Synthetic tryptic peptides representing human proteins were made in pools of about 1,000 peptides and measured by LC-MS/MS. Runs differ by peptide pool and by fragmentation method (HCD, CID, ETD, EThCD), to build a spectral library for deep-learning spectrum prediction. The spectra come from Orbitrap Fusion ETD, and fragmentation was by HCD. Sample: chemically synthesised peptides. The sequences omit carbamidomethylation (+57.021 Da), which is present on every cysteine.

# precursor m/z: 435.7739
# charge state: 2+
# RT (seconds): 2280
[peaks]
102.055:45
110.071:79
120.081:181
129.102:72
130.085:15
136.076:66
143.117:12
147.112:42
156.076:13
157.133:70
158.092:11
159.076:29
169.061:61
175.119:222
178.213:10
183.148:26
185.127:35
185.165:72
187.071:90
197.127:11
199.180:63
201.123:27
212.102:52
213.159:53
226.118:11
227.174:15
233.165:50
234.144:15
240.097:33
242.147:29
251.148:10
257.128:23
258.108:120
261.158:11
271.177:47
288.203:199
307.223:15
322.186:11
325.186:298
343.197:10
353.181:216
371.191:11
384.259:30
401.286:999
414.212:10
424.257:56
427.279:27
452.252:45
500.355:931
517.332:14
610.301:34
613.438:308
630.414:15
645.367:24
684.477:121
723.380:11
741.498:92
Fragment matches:
  175.119 y1 +R
  288.203 y2 +L
  401.286 y3 +L
  500.355 y4 +V
  613.438 y5 +L
  307.223 y5(2+)
  684.477 y6 +A
  741.498 y7 +G
  187.071 b2 +EG
  258.108 b3 +A
  371.191 b4 +L
  158.092 y1-NH3
  271.177 y2-NH3
  384.259 y3-NH3
  169.061 b2-H2O
  240.097 b3-H2O
  353.181 b4-H2O
  452.252 b5-H2O
  102.055 a1
  159.076 a2
  343.197 a4
  157.133 int AL-CO
  185.127 int AL
  185.165 int LV-CO
  199.180 int LL-CO
  213.159 int LV
  227.174 int LL
  242.147 int GAL
Matches:
#1 EGALVLLR [firm]
Mods: none | Elemental formula: C39H71N11O11 | Monoisotopic mass: 869.5335 Da | Precursor mass error: -0.2 ppm | Intensity explained: 76% | Bond coverage: 7 of 7 | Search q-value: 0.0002 | Precursor neutral mass: 869.533 Da | Specificity: one end was not made by the enzyme | Residues the ladder does not order: none